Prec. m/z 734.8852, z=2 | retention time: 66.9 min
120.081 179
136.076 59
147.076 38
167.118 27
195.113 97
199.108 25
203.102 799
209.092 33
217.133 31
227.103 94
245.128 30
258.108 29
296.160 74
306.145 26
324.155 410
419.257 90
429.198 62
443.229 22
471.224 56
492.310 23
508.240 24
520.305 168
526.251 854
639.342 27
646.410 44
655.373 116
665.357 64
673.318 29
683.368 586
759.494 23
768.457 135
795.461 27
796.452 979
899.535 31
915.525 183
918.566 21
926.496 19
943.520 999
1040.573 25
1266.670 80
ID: (+304.21)-NTYIFPPEPS (confidence 99%)
Elemental formula: C63[13C]7H102N12[15N]2O20 | Calculated mass: 1467.7570 Da | Error: -0.8 ppm | Cleavages seen: 7 of 9 | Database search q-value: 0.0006 | From protein: Methylmalonyl-CoA mutase, mitochondrial (Mmut, P16332) | Order not fixed by the main ion series: P7-E8, P9-S10
Peak identities: 203.10 y2, 429.20 y4, 526.25 y5, 673.32 y6, 419.26 b1, 520.31 b2, 683.37 b3, 796.45 b4, 943.52 b5, 1040.57 b6, 1266.67 b8, 508.24 y5-18, 665.36 b3-18, 926.50 b5-17, 492.31 a2, 655.37 a3, 768.46 a4, 915.53 a5, 167.12 internal PP-28, 195.11 internal PP, 199.11 internal PE-28, 209.09 internal PE-18, 217.13 internal FP-28, 227.10 internal PE, 245.13 internal FP, 306.15 internal PPE-18, 324.16 internal PPE, 471.22 internal FPPE, 120.08 F immonium, 136.08 Y immonium

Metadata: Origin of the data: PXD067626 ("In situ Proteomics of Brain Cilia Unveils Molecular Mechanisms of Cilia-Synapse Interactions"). Origin (species): Mus musculus. Sample details: extract: streptavidin-enriched biotinylated proteins; fraction: fraction 4. Protease used: trypsin. Method used for fragmentation: HCD.